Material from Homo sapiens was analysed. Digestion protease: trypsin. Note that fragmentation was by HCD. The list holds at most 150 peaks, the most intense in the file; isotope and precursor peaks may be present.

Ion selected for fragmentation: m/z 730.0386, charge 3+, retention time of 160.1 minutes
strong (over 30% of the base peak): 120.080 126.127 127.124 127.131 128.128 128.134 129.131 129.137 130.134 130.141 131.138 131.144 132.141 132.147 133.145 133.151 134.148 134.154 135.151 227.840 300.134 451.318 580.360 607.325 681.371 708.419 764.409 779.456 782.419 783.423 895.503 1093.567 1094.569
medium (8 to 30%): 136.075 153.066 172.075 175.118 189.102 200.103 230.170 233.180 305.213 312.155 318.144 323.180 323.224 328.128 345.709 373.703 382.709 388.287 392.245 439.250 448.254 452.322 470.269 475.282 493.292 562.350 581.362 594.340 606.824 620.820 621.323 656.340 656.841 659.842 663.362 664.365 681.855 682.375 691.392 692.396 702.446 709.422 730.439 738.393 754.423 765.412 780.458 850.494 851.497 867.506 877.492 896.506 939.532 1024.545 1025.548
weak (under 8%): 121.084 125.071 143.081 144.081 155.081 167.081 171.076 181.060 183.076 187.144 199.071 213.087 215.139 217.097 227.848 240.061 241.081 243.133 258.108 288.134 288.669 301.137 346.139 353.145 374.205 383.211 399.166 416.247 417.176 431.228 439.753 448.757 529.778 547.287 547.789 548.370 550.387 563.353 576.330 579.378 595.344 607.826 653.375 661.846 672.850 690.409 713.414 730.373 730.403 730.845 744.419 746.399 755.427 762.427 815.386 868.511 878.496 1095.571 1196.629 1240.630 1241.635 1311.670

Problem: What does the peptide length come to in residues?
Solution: Residues: 14.

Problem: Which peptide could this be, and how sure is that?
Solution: (tmtpro)-STTSTIES(ph)FAAQEK(tmtpro) (high, 99%)

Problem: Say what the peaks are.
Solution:
m/z 120.080: imm. F
m/z 121.084: imm. F iso1
m/z 126.127: tag reporter
m/z 127.124: tag reporter
m/z 127.131: tag reporter
m/z 128.128: tag reporter
m/z 128.134: tag reporter
m/z 129.131: tag reporter
m/z 129.137: tag reporter
m/z 130.134: tag reporter
m/z 130.141: tag reporter
m/z 131.138: tag reporter
m/z 131.144: tag reporter
m/z 132.141: tag reporter
m/z 132.147: tag reporter
m/z 133.145: tag reporter
m/z 133.151: tag reporter
m/z 134.148: tag reporter
m/z 134.154: tag reporter
m/z 135.151: tag reporter
m/z 143.081: internal AA
m/z 187.144: internal TI-CO
m/z 200.103: internal AQ
m/z 215.139: internal TI
m/z 243.133: internal IE
m/z 258.108: internal QE
m/z 305.213: intact tag
m/z 345.709: y3-H2O²⁺
m/z 392.245: b1
m/z 451.318: y1
m/z 452.322: y1 iso1
m/z 475.282: b2-H2O
m/z 493.292: b2
m/z 562.350: y2-H2O
m/z 563.353: y2-H2O iso1
m/z 576.330: b3-H2O
m/z 580.360: y2
m/z 581.362: y2 iso1
m/z 594.340: b3
m/z 595.344: b3 iso1
m/z 653.375: a4
m/z 663.362: b4-H2O
m/z 664.365: b4-H2O iso1
m/z 681.371: b4
m/z 682.375: b4 iso1
m/z 690.409: y3-H2O
m/z 691.392: y3-NH3
m/z 692.396: y3-NH3 iso1
m/z 708.419: y3
m/z 709.422: y3 iso1
m/z 754.423: a5
m/z 755.427: a5 iso1
m/z 762.427: y4-NH3
m/z 764.409: b5-H2O
m/z 765.412: b5-H2O iso1
m/z 779.456: y4
m/z 780.458: y4 iso1
m/z 782.419: b5
m/z 783.423: b5 iso1
m/z 850.494: y5
m/z 851.497: y5 iso1
m/z 867.506: a6
m/z 868.511: a6 iso1
m/z 877.492: b6-H2O
m/z 878.496: b6-H2O iso1
m/z 895.503: b6
m/z 896.506: b6 iso1
m/z 1024.545: b7
m/z 1025.548: b7 iso1
m/z 1093.567: b8-H3PO4
m/z 1094.569: b8-H3PO4 iso1
m/z 1095.571: b8-H3PO4 iso2
m/z 1240.630: b9-H3PO4
m/z 1241.635: b9-H3PO4 iso1
m/z 1311.670: b10-H3PO4

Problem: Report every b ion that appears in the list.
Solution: b1, b2, b3, b4, b5, b6 and b7.

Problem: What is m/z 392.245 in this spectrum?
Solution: The ion b1 accounts for m/z 392.245: the first residue (S), charge 1+.

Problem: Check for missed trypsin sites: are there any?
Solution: No site was missed.

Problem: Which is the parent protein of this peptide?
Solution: Luc7-like protein 3 (LUC7L3, O95232), residues 174 to 187.